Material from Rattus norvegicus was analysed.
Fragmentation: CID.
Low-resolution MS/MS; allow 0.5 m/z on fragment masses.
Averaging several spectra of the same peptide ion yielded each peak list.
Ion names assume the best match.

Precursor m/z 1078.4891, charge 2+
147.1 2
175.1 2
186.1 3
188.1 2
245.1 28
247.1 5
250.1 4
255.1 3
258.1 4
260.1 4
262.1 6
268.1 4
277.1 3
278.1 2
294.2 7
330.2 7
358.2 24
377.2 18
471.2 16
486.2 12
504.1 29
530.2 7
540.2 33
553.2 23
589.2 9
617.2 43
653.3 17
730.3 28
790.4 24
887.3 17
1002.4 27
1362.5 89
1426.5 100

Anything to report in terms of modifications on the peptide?
Yes. Modification entry: oxidation on M5, carbamidomethylation on C9 and oxidation on M11.

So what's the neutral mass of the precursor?
Applying (m/z − 1.00728) × 2 yields 2154.964 Da.

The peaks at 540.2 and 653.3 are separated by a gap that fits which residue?
The separation is 113.1, consistent with leucine or isoleucine (L/I) at residue mass 113.1.

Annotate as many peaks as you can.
{"1426.5": "y11", "617.2": "b6", "540.2": "y4", "504.1": "b5", "730.3": "b7", "790.4": "y6", "377.2": "y3", "653.3": "y5", "486.2": "b5-H2O", "589.2": "a6", "260.1": "b3", "258.1": "y2-H2O", "147.1": "y1"}

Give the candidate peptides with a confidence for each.
SGDPM[Oxidation]ILSC[Carbamidomethyl]LM[Oxidation]EHLYTEK
Chance of being right: 0.99

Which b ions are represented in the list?
b3, b5, b6 and b7.